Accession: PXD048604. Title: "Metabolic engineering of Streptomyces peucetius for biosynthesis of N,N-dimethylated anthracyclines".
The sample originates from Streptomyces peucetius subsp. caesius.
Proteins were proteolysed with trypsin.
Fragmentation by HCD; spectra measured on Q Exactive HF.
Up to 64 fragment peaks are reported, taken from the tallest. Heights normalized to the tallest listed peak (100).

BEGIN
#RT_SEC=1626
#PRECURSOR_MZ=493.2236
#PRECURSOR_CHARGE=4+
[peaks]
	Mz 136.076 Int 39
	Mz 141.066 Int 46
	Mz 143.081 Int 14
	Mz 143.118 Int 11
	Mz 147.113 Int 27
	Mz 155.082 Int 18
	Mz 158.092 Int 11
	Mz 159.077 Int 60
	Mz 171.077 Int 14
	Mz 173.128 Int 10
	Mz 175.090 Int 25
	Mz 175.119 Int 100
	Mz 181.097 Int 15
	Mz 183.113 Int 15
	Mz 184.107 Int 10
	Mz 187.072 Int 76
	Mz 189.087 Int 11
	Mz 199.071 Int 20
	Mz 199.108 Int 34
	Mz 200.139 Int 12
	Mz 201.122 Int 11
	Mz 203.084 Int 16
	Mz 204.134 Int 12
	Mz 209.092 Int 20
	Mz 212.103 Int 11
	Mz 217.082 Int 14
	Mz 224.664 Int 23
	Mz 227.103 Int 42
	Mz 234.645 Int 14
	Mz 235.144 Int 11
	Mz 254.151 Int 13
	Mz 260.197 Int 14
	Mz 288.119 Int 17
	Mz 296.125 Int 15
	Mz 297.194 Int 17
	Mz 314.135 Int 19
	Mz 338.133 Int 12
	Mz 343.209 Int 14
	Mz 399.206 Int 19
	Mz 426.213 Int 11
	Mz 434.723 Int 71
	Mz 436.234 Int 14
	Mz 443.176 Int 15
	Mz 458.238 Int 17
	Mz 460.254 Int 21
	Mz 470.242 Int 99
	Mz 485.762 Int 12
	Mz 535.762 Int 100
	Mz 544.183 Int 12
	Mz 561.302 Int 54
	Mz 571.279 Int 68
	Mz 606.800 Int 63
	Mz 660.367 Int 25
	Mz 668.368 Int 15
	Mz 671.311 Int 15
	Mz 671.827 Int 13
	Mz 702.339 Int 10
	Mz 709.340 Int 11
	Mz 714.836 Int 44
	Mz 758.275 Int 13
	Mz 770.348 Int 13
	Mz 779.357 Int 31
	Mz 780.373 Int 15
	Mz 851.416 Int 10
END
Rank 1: GEEPESEAAMAAAEEHRR
Match probability: 99%
Formula: C78H124N26O32S | Precursor mass error: +2.9 ppm | Matched intensity: 67% | Neutral mass: 1968.865 Da
Identified fragments: int. AA 143.081 | y1-NH3 158.092 | a2 159.077 | int. AM-CO 175.090 | y1 175.119 | b2 187.072 | int. ES-CO 189.087 | int. ES-H2O 199.071 | int. EP-CO 199.108 | int. AM 203.084 | int. EP-H2O 209.092 | int. ES 217.082 | int. EP 227.103 | y3^2 234.645 | a3 288.119 | int. PES-H2O 296.125 | int. PES 314.135 | y6^2 399.206 | y7-NH3^2 426.213 | y7^2 434.723 | int. EPES 443.176 | y8^2 470.242 | y9^2 535.762 | y10^2 571.279 | y11^2 606.800 | y12^2 671.311 | y5-NH3 709.340 | y13^2 714.836 | b7 758.275 | y14-H2O^2 770.348 | y14^2 779.357 | y6-NH3 780.373 | y7-NH3 851.416